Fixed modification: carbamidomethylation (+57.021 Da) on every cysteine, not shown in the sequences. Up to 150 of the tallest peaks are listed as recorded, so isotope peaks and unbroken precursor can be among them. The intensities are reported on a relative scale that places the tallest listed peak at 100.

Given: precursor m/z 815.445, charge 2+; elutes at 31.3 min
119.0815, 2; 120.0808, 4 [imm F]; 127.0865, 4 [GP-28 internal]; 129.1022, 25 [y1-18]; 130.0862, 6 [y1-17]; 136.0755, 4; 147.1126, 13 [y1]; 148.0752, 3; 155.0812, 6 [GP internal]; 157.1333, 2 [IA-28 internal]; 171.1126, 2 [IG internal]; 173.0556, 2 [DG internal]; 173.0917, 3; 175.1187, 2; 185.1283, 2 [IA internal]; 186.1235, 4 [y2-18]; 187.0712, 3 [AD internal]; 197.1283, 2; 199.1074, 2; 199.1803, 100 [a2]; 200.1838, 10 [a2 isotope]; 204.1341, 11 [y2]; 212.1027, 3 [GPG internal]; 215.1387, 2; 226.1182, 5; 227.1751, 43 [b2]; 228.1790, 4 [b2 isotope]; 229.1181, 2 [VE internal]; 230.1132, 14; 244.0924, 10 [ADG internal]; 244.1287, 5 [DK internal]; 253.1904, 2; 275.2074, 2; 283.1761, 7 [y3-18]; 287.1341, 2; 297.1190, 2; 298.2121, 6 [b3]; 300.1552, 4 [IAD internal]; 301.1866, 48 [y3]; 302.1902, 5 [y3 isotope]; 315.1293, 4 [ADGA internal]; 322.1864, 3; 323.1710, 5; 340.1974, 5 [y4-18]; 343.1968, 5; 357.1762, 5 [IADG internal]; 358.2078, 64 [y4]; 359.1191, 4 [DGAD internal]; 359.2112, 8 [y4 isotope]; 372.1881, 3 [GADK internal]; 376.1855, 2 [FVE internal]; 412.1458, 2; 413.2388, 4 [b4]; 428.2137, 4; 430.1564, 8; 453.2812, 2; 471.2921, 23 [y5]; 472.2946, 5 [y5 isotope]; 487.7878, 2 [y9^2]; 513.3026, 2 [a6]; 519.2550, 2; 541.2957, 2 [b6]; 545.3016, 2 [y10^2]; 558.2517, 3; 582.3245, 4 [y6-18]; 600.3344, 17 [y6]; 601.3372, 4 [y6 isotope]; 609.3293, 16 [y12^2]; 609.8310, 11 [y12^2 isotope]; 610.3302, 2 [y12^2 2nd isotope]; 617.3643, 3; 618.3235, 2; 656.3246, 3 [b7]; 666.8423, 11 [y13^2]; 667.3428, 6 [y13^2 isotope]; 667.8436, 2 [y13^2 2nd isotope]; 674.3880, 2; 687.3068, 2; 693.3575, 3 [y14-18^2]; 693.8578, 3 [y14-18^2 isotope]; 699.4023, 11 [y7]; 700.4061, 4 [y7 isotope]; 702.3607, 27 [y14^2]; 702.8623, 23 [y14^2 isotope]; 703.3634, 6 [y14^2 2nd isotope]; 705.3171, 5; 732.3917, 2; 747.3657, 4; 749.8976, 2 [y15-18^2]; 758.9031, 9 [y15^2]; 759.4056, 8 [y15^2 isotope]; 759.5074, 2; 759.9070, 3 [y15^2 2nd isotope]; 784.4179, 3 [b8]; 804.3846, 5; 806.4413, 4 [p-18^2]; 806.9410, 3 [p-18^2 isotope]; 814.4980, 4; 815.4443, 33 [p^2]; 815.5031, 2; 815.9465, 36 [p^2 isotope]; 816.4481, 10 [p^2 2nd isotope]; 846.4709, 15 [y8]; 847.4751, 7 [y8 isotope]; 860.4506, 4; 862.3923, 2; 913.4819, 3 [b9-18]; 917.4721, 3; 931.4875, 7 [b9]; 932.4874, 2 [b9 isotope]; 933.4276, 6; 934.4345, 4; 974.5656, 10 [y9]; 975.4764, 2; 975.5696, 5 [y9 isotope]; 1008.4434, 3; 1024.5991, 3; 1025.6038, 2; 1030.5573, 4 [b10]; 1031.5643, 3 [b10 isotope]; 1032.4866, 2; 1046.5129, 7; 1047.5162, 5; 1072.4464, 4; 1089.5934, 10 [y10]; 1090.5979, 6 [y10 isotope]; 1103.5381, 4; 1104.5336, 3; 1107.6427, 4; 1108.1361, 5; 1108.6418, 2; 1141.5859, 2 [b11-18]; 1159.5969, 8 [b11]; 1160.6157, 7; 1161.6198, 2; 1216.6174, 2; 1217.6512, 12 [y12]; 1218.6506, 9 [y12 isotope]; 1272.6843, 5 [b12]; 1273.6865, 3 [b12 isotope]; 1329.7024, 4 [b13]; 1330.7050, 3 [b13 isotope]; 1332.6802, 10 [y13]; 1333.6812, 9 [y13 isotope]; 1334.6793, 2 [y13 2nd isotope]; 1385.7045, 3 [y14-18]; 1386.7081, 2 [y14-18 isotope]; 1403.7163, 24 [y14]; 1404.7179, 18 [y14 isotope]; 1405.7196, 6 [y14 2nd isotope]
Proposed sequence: LIADGADKFVEIGPGK
Estimated probability: 0.99
Could also be: none
Calculated mass: 1628.8774 Da; Matched intensity: 83%; Bonds covered: 14 of 15; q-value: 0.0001

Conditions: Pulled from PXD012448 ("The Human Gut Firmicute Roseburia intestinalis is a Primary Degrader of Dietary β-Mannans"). This one is from Roseburia intestinalis L1-82. Sample conditions: strain: L1-82; genome: PRJNA30005; medium: YCFA with 0.5% glucose; time: mid-exponential phase. The protein sample was treated with trypsin for digestion. Fragmentation was carried out by HCD, with Q Exactive as the instrument.